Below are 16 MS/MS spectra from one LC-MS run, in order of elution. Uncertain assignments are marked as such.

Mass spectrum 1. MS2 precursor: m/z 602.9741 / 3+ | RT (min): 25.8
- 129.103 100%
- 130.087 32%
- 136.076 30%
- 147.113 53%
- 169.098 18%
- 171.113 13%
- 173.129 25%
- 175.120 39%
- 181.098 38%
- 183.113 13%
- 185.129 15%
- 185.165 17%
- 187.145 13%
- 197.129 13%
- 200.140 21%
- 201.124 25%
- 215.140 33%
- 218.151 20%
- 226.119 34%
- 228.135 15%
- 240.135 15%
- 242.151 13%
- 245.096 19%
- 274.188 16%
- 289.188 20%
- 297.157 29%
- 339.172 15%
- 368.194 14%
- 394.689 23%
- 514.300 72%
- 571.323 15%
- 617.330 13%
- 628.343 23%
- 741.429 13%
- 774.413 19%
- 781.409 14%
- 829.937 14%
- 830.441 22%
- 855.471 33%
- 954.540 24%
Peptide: M[Oxidation]PGVGEHQVNINPQAAK as its M+1 isotope
Assignment confidence: almost certain
Close rivals: none found
Monoisotopic mass: 1804.8890 Da
Explained intensity: 59%
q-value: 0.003
Stretches of unproven order: G3-Q8, P13-Q14
Fragment ions:
ion	m/z
y1-H2O	129.103
y1-NH3	130.087
y1	147.113
b2-CH4SO	181.098
y2-H2O	200.140
y2-NH3	201.124
y2	218.151
b2	245.096
y3	289.188
int. PQA	297.157
int. PQAA	368.194
y5	514.300
y6	628.343
y7	741.429
y15++	781.409
y16++	829.937
y16++ M+1	830.441
y8	855.471
y9	954.540

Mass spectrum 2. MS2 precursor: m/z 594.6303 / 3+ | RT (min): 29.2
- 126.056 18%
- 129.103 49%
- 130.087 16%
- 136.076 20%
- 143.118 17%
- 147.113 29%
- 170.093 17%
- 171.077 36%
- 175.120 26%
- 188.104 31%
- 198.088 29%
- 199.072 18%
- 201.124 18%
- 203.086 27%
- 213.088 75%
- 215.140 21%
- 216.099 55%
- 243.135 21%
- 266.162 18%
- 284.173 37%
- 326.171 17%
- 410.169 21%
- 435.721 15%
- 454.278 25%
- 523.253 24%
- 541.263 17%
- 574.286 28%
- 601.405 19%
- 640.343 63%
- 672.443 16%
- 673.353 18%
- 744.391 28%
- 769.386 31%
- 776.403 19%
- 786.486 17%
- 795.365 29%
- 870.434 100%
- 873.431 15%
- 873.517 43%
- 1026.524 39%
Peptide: QSPDISQGVSE[Methyl]GEGLHK
Assignment confidence: about even
Close rivals: none found
Fragment ions:
ion	m/z
y1-H2O	129.103
y1-NH3	130.087
y1	147.113
a2	188.104
b2-H2O	198.088
b2-NH3	199.072
int. IS	201.124
int. PD	213.088
b2	216.099
y2-H2O	266.162
y2	284.173
int. PDI	326.171
b4-H2O	410.169
y8++	435.721
y4	454.278
b5-H2O	523.253
b5	541.263
y6	640.343
b8-H2O	795.365
y8	870.434
y10	1026.524

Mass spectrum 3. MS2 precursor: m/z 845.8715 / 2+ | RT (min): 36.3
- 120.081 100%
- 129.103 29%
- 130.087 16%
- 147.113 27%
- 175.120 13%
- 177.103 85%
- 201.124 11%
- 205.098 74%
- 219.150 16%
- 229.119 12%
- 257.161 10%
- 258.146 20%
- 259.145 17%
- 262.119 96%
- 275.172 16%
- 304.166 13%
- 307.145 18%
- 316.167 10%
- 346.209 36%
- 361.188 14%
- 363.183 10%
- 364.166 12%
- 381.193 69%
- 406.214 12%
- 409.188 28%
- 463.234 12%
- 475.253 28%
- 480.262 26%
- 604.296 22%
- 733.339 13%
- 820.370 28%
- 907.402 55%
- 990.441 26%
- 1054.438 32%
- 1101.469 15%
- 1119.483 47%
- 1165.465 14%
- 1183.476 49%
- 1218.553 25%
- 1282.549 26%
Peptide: unassigned

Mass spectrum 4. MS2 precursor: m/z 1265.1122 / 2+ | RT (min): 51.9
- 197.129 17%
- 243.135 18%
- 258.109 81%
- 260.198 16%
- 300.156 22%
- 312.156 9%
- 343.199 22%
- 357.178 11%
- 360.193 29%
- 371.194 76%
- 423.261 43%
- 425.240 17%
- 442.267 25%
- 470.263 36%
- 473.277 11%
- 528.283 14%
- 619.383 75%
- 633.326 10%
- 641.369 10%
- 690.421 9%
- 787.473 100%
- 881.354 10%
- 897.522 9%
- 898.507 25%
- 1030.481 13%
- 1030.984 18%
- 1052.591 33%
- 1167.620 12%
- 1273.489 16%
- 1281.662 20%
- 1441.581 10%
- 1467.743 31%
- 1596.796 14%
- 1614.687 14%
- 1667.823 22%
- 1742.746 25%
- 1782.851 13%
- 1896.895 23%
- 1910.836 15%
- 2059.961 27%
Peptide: unidentified

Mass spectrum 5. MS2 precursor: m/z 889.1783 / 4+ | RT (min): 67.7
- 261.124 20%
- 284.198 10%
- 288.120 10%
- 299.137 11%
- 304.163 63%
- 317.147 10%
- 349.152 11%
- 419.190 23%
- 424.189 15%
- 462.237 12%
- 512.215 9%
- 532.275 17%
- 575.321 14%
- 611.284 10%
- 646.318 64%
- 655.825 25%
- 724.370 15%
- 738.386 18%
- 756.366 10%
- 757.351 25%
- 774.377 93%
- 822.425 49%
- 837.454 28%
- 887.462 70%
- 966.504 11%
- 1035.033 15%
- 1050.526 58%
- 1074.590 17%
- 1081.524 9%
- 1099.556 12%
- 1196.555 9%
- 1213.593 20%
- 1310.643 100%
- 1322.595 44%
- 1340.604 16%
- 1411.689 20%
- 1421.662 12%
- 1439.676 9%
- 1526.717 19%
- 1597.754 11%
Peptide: IIGYQYVEDDGSVVTSQTADTPYYIQNLDER as its M+1 isotope
Assignment confidence: almost certain
Close rivals: none found
Monoisotopic mass: 3551.6580 Da
Explained intensity: 88%
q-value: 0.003
Stretches of unproven order: I1-G3, Y4-Q5, G11-S12, V14-T18, E30-R31
Fragment ions:
ion	m/z
int. PY	261.124
b3	284.198
int. TAD	288.120
int. TSQ-H2O	299.137
y2	304.163
int. TSQ	317.147
int. GYQ	349.152
y3	419.190
int. PYY	424.189
int. IGYQ	462.237
int. GYQY	512.215
y4	532.275
b5	575.321
y5	646.318
y10++	655.825
b6	738.386
y6-H2O	756.366
y6-NH3	757.351
y6	774.377
b7	837.454
y7	887.462
b8	966.504
y8	1050.526
b9	1081.524
b10	1196.555
y9	1213.593
y10	1310.643
b12-H2O	1322.595
b12	1340.604
y11	1411.689
b13-H2O	1421.662
b13	1439.676
y12	1526.717
y13	1597.754

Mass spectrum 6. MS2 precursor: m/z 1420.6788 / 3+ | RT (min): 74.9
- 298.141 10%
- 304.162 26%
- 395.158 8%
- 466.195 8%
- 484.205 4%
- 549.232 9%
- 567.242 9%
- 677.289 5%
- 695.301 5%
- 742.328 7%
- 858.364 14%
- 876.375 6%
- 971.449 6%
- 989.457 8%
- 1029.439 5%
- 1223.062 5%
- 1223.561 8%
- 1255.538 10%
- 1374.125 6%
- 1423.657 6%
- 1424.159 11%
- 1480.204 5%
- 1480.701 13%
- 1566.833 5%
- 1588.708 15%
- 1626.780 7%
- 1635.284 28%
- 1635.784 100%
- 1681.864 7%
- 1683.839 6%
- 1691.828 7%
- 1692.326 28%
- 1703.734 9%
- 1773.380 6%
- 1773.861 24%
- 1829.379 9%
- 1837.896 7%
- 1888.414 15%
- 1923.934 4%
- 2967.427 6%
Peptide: EGPEATQYLPN[Deamidated]VIVSTNPYIRPDDYGIPESAEHWDER as its M+1 isotope
Assignment confidence: highly likely
Close rivals: none found
Monoisotopic mass: 4257.9767 Da
Explained intensity: 82%
Stretches of unproven order: E1-E4, T6-Q7, P10-V12, S15-N17, P18-D23, Y25-I27, P28-E29, S30-E32, H33-D35, E36-R37
Fragment ions:
ion	m/z
int. PEA	298.141
y2	304.162
b4-H2O	395.158
b5-H2O	466.195
b5	484.205
b6-H2O	567.242
b7-H2O	695.301
y5	742.328
b8-H2O	858.364
b8	876.375
b9-H2O	971.449
b9	989.457
y8	1029.439
y20++	1223.062
y20++ M+1	1223.561
y10	1255.538
y23++	1374.125
y24++	1423.657
y24++ M+1	1424.159
y25++	1480.204
y25++ M+1	1480.701
y13	1588.708
y28-H2O++	1626.780
y28++	1635.784
y29++	1692.326
y14	1703.734
y30++	1773.861
y31-NH3++	1829.379
y32++	1888.414
y33++	1923.934

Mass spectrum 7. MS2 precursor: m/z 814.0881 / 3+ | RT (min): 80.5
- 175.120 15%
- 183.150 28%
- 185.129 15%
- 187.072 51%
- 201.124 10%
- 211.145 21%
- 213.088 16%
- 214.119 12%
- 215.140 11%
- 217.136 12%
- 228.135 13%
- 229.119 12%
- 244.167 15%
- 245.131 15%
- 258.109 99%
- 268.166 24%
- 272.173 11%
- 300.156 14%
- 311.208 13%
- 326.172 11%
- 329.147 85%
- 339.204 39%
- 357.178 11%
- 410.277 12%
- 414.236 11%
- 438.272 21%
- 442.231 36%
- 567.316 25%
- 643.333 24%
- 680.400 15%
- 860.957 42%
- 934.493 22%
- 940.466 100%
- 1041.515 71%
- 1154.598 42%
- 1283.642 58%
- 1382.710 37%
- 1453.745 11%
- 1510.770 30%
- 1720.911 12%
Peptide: DAAALMFPLGAVEITPAEHFSPR
Assignment confidence: more likely than not
Close rivals: none found
Fragment ions:
ion	m/z
y1	175.120
int. PL-CO	183.150
int. AL	185.129
b2	187.072
int. VE-CO	201.124
int. PL	211.145
int. AAA	214.119
int. IT	215.140
int. GAV	228.135
int. VE	229.119
y4-NH3++	245.131
b3	258.109
int. PLG	268.166
y2	272.173
int. AVE	300.156
b4	329.147
int. PLGA	339.204
int. GAVE	357.178
a5	414.236
int. PLGAV	438.272
b5	442.231
int. PLGAVE	567.316
y5	643.333
y16++	860.957
y17++	934.493
y8	940.466
y9	1041.515
y10	1154.598
y11	1283.642
y12	1382.710
y13	1453.745
y14	1510.770
y16	1720.911

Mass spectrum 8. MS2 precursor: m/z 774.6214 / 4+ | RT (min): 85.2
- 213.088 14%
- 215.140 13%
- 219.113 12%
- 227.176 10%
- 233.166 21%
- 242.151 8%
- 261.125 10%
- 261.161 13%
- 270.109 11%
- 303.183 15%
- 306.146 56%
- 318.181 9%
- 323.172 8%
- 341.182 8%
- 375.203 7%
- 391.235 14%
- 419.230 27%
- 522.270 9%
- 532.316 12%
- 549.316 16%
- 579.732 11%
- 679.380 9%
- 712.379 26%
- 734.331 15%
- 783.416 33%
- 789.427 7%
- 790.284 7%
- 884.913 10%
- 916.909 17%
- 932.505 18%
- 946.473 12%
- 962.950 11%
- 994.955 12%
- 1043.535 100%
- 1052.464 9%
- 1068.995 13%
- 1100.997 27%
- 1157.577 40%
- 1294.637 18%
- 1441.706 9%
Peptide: TGFIIFAGSPDGVM[Oxidation]DEFHNPYAYNLFR as its M+1 isotope
Assignment confidence: almost certain
Close rivals: none found
Monoisotopic mass: 3093.4331 Da
Explained intensity: 88%
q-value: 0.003
Stretches of unproven order: T1-F3, A7-S9, G12-V13, M14-E16, N24-R27
Fragment ions:
ion	m/z
int. PD	213.088
int. FA	219.113
int. II	227.176
int. FI-CO	233.166
int. PY	261.125
int. FI	261.161
int. PDG	270.109
b3	306.146
int. GFI	318.181
int. NLF	375.203
a4	391.235
b4	419.230
y8++	522.270
b5	532.316
y4	549.316
b6	679.380
y5	712.379
y18+++	734.331
y6	783.416
b8-H2O	789.427
y14-CH4SO++	884.913
y14++	916.909
y7	946.473
y16-CH4SO++	962.950
y16++	994.955
y8	1043.535
y17++	1052.464
y18-CH4SO++	1068.995
y18++	1100.997
y9	1157.577
y10	1294.637
y11	1441.706

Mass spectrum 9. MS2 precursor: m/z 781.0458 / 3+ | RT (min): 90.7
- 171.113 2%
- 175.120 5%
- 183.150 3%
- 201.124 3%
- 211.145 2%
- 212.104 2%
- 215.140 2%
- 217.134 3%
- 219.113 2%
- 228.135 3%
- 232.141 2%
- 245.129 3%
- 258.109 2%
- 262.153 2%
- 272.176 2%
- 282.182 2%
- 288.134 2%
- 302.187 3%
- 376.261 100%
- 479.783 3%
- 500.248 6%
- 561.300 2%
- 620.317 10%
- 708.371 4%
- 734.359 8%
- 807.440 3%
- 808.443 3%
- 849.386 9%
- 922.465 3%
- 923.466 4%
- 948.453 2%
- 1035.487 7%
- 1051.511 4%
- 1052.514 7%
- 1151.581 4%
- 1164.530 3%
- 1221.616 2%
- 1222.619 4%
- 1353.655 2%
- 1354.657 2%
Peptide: FATWIGAELWESVDNPNFSR as its M+2 isotope
Assignment confidence: highly likely
Close rivals: none found
Monoisotopic mass: 2338.1018 Da
Explained intensity: 24%
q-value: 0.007
Stretches of unproven order: F1-A2, T3-W10, P16-F18
Fragment ions:
ion	m/z
y1	175.120
b2	219.113
int. GAE	258.109
y2	262.153
int. AELW	500.248
y5	620.317
y6	734.359
y7	849.386
y8	948.453
y9	1035.487
y10	1164.530

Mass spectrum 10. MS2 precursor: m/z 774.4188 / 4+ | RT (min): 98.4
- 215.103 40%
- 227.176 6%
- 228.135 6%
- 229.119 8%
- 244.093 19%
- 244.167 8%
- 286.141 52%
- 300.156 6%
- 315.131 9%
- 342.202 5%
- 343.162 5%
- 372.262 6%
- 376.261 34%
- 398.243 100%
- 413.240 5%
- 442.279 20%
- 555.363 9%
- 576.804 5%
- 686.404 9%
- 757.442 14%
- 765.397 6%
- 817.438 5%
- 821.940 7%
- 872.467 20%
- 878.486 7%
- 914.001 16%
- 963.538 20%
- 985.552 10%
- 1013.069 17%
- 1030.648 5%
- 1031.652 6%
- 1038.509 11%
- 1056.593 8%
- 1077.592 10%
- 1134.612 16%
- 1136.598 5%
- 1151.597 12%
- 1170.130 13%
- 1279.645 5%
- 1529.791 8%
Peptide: DIALVDQANEVIAVLHLEEIFHHDKPK as its M+1 isotope
Assignment confidence: almost certain
Close rivals: none found
Monoisotopic mass: 3092.6295 Da
Explained intensity: 27%
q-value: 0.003
Stretches of unproven order: D1-I2, V5-Q7, I12-V14, H16-L17, E18-D24, P26-K27
Fragment ions:
ion	m/z
b2	229.119
y2	244.167
b3	300.156
int. DQA	315.131
int. EVI	342.202
int. VDQ	343.162
y3	372.262
b4	413.240
y12++	765.397
y13++	821.940
y16++	963.538
y17++	1013.069
y18++	1077.592
y19++	1134.612
y20++	1170.130
y10	1279.645
y12	1529.791

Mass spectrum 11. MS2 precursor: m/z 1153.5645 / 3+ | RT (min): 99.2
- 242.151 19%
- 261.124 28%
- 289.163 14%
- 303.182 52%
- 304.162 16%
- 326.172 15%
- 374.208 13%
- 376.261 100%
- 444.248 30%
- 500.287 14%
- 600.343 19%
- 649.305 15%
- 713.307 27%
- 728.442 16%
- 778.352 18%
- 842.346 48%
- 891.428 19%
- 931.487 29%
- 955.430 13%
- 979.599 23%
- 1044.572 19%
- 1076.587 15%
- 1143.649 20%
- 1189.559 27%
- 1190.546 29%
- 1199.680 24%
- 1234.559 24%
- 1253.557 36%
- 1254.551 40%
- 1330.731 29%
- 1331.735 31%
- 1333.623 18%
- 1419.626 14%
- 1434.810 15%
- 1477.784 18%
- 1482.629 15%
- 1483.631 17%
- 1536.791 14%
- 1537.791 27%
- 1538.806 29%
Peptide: FPVVGPILGVYGMFLQQ[Deamidated]QDNPSNIENM[Oxidation]YNR as its M+1 isotope
Assignment confidence: less likely
Close rivals: FPVVGPILGVYGMFLQ[Deamidated]QQDNPSNIENM[Oxidation]YNR as its M+1 isotope, less likely; FPVVGPILGVYGMFLQQQ[Deamidated]DNPSNIENM[Oxidation]YNR as its M+1 isotope, less likely; FPVVGPILGVYGMFLQQQDN[Deamidated]PSNIENM[Oxidation]YNR as its M+1 isotope, less likely
Fragment ions (first sequence):
ion	m/z
y2	289.163
b5	500.287
y5-CH4SO	649.305
y5	713.307
y6-CH4SO	778.352
y6	842.346
y7-CH4SO	891.428
y7	955.430
b10	979.599
y10-CH4SO	1189.559
b12	1199.680
y10	1253.557
y10 M+1	1254.551
b13	1330.731
b13 M+1	1331.735
b14	1477.784
y12	1482.629
y12 M+1	1483.631

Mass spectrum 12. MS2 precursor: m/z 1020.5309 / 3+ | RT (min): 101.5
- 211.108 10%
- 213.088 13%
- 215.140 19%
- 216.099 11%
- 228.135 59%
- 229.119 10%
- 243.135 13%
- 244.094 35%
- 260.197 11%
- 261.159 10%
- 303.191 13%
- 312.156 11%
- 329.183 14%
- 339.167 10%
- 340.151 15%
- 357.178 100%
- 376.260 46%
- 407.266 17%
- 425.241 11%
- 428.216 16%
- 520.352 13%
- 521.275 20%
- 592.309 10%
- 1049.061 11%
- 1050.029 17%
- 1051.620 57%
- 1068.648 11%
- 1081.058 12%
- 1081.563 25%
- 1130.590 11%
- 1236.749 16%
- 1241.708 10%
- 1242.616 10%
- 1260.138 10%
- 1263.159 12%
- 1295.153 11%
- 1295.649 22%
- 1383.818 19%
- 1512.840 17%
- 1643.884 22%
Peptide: INEIAEEVGEM[Oxidation]ALMEFGKPYGTLLFLK as its M+1 isotope
Assignment confidence: highly likely
Close rivals: none found
Monoisotopic mass: 3057.5443 Da
Explained intensity: 77%
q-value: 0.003
Stretches of unproven order: I1-N2, A5-E7, G9-L13, G17-K18, P19-L23, L26-K27
Fragment ions:
ion	m/z
b2-NH3	211.108
int. TL	215.140
int. NE-CO	216.099
b2	228.135
int. EV	229.119
int. EI	243.135
int. NE	244.094
y2	260.197
int. LF	261.159
a3	329.183
b3-H2O	339.167
b3-NH3	340.151
b3	357.178
y3	407.266
int. NEIA	428.216
y4	520.352
y19-CH4SO++	1049.061
y9	1051.620
y19++	1081.058
y19++ M+1	1081.563
y20++	1130.590
y11	1236.749
y23-CH4SO++	1263.159
y23++	1295.153
y23++ M+1	1295.649
y12	1383.818
y13	1512.840
y14	1643.884

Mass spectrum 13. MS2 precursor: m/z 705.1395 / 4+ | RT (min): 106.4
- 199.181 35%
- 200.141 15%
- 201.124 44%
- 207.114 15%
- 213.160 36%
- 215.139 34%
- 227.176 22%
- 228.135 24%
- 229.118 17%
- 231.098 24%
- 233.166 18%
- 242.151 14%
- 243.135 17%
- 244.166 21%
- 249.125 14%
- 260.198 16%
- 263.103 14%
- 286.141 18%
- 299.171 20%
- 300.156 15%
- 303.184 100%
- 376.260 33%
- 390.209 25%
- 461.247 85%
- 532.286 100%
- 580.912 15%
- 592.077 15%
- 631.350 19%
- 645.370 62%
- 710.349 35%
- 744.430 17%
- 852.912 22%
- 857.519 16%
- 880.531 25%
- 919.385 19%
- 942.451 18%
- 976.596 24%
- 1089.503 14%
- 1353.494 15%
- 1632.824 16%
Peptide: VIGQFLTEMDGIEELKGVLVLAATNR as its M+1 isotope
Assignment confidence: highly likely
Close rivals: none found
Monoisotopic mass: 2815.5154 Da
Explained intensity: 36%
Stretches of unproven order: V1-I2, G3-V18, T24-R26
Fragment ions:
ion	m/z
b2	213.160
int. DGI	286.141
int. IGQ	299.171
int. GIE	300.156
y3	390.209
y4	461.247
y5	532.286
y6	645.370
y7	744.430
y8	857.519

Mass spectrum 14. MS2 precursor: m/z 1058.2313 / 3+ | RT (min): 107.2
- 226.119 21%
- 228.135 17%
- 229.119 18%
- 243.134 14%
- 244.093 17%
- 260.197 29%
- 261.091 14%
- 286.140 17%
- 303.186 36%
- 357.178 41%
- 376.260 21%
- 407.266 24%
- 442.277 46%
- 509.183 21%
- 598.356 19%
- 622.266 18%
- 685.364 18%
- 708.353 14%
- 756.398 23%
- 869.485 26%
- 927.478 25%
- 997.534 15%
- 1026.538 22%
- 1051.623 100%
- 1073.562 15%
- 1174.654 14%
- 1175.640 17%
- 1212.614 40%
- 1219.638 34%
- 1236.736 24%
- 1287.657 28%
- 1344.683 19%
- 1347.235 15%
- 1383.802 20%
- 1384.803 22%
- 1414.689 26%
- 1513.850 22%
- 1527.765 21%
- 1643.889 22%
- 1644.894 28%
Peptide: KINEIAEEVGEMALMEFGKPYGTLLFLK as its M+2 isotope
Assignment confidence: highly likely
Close rivals: none found
Monoisotopic mass: 3169.6443 Da
Explained intensity: 49%
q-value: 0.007
Stretches of unproven order: K1-I5, A6-E8, G10-E11, M12-A13, M15-E16, G18-K19, P20-L25, L27-K28
Fragment ions:
ion	m/z
y2	260.197
int. EVG	286.140
int. INE	357.178
y3	407.266
b5	598.356
b8	927.478
b9	1026.538
y9	1051.623
b11	1212.614
y11	1236.736
y12	1383.802
y12 M+1	1384.803
b13	1414.689
b14	1527.765
y14	1643.889
y14 M+1	1644.894

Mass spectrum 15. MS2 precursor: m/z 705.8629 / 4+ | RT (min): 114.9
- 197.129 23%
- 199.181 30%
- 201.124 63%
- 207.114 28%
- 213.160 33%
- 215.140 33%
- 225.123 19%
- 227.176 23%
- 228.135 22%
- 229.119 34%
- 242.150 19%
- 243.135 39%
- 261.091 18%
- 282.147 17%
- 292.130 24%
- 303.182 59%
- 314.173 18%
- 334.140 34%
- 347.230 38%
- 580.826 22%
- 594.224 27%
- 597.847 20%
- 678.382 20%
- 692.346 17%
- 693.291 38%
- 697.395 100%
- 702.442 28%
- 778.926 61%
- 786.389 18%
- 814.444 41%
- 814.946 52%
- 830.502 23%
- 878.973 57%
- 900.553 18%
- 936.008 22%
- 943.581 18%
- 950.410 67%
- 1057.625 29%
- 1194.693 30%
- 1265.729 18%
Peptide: FGEMEVWALEAYGAAHNLQELLTVK as its M+1 isotope
Assignment confidence: almost certain
Close rivals: none found
Monoisotopic mass: 2818.4000 Da
Explained intensity: 81%
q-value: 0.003
Stretches of unproven order: F1-E3, M4-E5, W7-A8, G13-A14, E20-L22, T23-K25
Fragment ions:
ion	m/z
int. LT-H2O	197.129
int. LL-CO	199.181
int. TV	201.124
int. LT	215.140
int. LE-H2O	225.123
int. LL	227.176
int. NL	228.135
int. EV	229.119
int. LQ	242.150
int. LE	243.135
int. EM	261.091
int. AYG	292.130
int. ALE	314.173
b3	334.140
y3	347.230
b5	594.224
y10++	597.847
b6	693.291
y13++	697.395
y6	702.442
y14++	778.926
y15++	814.444
y15++ M+1	814.946
y7	830.502
y16++	878.973
y8	943.581
b8	950.410
y9	1057.625
y10	1194.693
y11	1265.729

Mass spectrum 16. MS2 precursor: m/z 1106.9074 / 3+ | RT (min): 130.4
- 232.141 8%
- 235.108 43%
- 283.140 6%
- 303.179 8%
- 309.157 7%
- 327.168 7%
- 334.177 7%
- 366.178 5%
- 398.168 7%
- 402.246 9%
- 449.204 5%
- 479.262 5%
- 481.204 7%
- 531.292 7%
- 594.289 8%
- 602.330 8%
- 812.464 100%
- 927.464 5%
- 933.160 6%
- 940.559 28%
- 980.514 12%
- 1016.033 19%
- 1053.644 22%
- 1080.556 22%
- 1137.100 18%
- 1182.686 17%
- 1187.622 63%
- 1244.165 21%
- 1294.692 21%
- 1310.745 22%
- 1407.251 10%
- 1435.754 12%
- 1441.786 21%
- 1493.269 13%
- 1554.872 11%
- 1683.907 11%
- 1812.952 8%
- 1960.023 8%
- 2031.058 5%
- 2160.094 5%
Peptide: SFVDGPQTITLEAFEELMNE[Methyl]LKPVAE[Methyl]AVGR
Assignment confidence: more likely than not
Close rivals: SFVDGPQTITLEAFEELMNE[Methyl]LK[Methyl]PVAEAVGR, less likely
Too few site-determining ions to place the modification firmly.
Fragment ions (first sequence):
ion	m/z
y2	232.141
b2	235.108
int. GPQ	283.140
int. PQT-H2O	309.157
int. PQT	327.168
b3	334.177
int. DGPQ	398.168
y4	402.246
b4	449.204
y8	812.464
b9-H2O	927.464
y9	940.559
y17++	980.514
y18++	1016.033
y10	1053.644
y19++	1080.556
y20++	1137.100
y21++	1187.622
y22++	1244.165
y23++	1294.692
y12	1310.745
y25++	1407.251
y26++	1435.754
y13	1441.786
y27++	1493.269
y14	1554.872
y15	1683.907
y16	1812.952
y17	1960.023
y18	2031.058
y19	2160.094

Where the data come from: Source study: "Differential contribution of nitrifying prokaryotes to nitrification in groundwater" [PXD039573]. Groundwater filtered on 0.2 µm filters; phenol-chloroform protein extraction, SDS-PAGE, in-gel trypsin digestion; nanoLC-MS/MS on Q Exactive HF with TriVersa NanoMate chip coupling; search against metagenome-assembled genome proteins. Sample conditions: material: groundwater filter biomass (0.2 µm); setting: karstic carbonate rock aquifer groundwater; extract: phenol-chloroform protein extract, in-gel tryptic digest. Peptides were produced with trypsin as the protease. The peptide ions were fragmented by HCD; the mass spectrometer was Q Exactive HF.